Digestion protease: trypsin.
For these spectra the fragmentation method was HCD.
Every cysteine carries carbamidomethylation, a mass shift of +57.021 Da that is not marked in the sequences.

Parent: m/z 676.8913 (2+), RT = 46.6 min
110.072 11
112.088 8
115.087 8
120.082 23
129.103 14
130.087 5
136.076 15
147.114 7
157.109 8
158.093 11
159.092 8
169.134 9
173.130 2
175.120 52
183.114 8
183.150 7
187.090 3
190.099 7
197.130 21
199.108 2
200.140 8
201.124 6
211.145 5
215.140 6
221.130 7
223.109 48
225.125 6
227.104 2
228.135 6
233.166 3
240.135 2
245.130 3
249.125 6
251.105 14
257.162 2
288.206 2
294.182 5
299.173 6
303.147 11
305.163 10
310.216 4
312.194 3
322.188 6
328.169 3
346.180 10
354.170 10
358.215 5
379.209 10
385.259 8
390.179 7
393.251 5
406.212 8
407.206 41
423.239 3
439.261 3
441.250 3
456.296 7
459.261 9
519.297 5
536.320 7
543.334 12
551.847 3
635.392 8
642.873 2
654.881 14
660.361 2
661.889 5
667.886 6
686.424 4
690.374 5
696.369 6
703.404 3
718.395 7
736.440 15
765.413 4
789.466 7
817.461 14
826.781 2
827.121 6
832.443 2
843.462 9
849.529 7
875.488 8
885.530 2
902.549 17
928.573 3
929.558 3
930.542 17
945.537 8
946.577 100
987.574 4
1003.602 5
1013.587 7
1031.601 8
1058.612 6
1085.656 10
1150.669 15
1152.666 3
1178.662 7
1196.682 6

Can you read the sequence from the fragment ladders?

The neutral mass of the precursor (m/z 676.8913, 2+) is 1351.768 Da.

For the y series, read from the C-terminus and start from water plus a proton (19.018):
y1 175.120: +156.102 = R
y2 322.188: +147.068 = F
y3 423.239: +101.051 = T
y4 536.320: +113.081 = L/I
y5 635.392: +99.072 = V
y6 736.440: +101.048 = T
y7 849.529: +113.089 = L/I
y8 946.577: +97.048 = P
MH+ - last y ion: 406.20 = a gap, not read here

Reading from the N-terminal end, the b series starts at a proton (1.007):
b2 251.105: +250.098 = maybe S + Y; order not shown
b3 407.206: +156.101 = R
b ion 718.395: +311.189 = a gap, not read here
b ion 817.461: +99.066 = V
b ion 930.542: +113.081 = L/I
b ion 1031.601: +101.059 = T
b ion 1178.662: +147.061 = F
MH+ - H2O - last b ion: 156.10 = R

Reading, N- to C-terminus: [250.098 Da]RPLTVLTFR (unresolved stretches are given as masses). I and L are not distinguished.

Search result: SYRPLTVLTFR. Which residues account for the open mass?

- SY: calculated 250.095, observed 250.098
Its calculated mass is 1351.761 Da, and the precursor gives 1351.768.

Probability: 99%
Labelled peaks:
imm. R-NH3 112.088
imm. F 120.082
imm. Y 136.076
y1-H2O+ 157.109
y1-NH3+ 158.093
internal TV-CO 173.130
y1+ 175.120
internal TV-H2O 183.114
internal PL-CO 183.150
internal LT-H2O 197.130
internal TV 201.124
internal PL 211.145
internal LT 215.140
internal TF-CO 221.130
a2+ 223.109
internal TF 249.125
b2+ 251.105
internal PLT-H2O 294.182
y2-NH3+ 305.163
internal PLT 312.194
y2+ 322.188
a3+ 379.209
b3-NH3+ 390.179
y3-NH3+ 406.212
b3+ 407.206
y3+ 423.239
y4-NH3+ 519.297
y4+ 536.320
y9-NH3++ 543.334
y9++ 551.847
y5+ 635.392
p-H2O++ 667.886
b6+ 718.395
y6+ 736.440
a7+ 789.466
b7+ 817.461
y7+ 849.529
a8+ 902.549
y8-H2O+ 928.573
y8-NH3+ 929.558
b8+ 930.542
y8+ 946.577
a9+ 1003.602
b9-H2O+ 1013.587
b9+ 1031.601
y9-NH3+ 1085.656
a10+ 1150.669
b10+ 1178.662